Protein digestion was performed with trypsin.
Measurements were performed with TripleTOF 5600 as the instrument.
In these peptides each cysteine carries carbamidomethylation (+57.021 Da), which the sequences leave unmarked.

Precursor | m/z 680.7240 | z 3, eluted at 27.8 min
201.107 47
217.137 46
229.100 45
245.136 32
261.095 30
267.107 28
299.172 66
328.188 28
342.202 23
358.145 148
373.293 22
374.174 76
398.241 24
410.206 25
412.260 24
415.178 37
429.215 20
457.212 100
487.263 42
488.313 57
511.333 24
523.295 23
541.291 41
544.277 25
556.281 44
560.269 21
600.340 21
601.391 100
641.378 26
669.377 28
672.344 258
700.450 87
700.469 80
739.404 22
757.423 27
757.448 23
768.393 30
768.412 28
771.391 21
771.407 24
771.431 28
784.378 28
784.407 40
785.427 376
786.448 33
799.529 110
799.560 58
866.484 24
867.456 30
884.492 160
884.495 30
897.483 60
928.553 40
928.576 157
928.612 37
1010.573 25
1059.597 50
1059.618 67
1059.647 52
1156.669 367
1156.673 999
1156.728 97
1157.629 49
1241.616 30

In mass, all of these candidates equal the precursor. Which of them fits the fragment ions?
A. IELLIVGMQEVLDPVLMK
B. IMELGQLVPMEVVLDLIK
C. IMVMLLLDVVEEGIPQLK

Pick B, IMELGQLVPMEVVLDLIK. How many b and y ions does each candidate match? 0 for A, 15 for B and 1 for C.

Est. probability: 99%
Peak annotations: 201.107 [internal PM-CO] | 217.137 [a2] | 229.100 [internal PM] | 245.136 [b2] | 299.172 [internal LGQ] | 328.188 [internal EVV] | 342.202 [internal LDL] | 358.145 [internal PME] | 374.174 [b3] | 398.241 [internal GQLV] | 412.260 [internal LGQL] | 457.212 [internal VPME] | 487.263 [b4] | 488.313 [y4] | 544.277 [b5] | 556.281 [internal PMEVV] | 601.391 [y5] | 672.344 [b6] | 700.469 [y6] | 768.393 [b7-NH3] | 785.427 [b7] | 799.529 [y7] | 866.484 [b8-H2O] | 867.456 [b8-NH3] | 884.492 [b8] | 928.576 [y8] | 1059.618 [y9] | 1156.669 [y10] | 1241.616 [b11]